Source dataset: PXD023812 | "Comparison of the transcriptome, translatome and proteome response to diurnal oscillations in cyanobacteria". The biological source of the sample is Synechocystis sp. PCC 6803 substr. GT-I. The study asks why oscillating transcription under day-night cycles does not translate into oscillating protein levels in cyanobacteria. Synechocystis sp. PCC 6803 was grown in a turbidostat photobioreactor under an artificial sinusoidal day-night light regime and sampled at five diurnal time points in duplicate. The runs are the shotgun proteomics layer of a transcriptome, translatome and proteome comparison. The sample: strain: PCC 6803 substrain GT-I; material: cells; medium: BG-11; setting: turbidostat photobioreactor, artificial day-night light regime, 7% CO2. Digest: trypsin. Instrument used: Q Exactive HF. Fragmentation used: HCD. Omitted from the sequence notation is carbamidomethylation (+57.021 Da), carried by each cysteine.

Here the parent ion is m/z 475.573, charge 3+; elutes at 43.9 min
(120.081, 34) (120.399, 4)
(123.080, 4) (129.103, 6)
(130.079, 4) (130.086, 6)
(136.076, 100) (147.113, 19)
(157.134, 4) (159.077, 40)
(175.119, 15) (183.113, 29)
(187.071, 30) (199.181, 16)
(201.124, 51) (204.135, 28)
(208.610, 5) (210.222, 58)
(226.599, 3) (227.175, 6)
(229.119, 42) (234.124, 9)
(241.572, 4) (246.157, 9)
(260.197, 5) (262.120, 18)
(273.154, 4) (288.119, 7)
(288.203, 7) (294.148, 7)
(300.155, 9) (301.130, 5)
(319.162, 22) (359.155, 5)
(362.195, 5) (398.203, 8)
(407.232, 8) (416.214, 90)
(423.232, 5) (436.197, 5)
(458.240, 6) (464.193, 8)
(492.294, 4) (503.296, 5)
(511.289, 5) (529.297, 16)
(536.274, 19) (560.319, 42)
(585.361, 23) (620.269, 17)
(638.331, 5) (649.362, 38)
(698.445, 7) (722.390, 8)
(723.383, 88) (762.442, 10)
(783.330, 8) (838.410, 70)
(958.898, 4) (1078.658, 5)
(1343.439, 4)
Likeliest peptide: NFTEQYILPN[+0.9840]GK [99%]
PTMs: deamidation on N10; Chemical formula: C65H97N15O21; Explained intensity: 35%; Backbone bonds with an ion: 8 of 11; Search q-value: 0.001; Protein match: Adenosylhomocysteinase (ahcY, P74008); Residues: 324-335; Observed mass: 1423.697 Da; Residues whose order the peaks leave open: N1-F2, T3-Q5
Fragment matches: 136.08 = Y immonium | 416.21 = y4+ | 120.08 = F immonium | 204.14 = y2+ | 319.16 = y3+ | 147.11 = y1+ | 262.12 = b2+ | 620.27 = b5+ | 529.30 = y5+ | 234.12 = a2+ | 783.33 = b6+ | 398.20 = y4-H2O+ | 130.09 = y1-NH3+ | 129.10 = y1-H2O+ | 359.16 = int. TEQ | 208.61 = y4++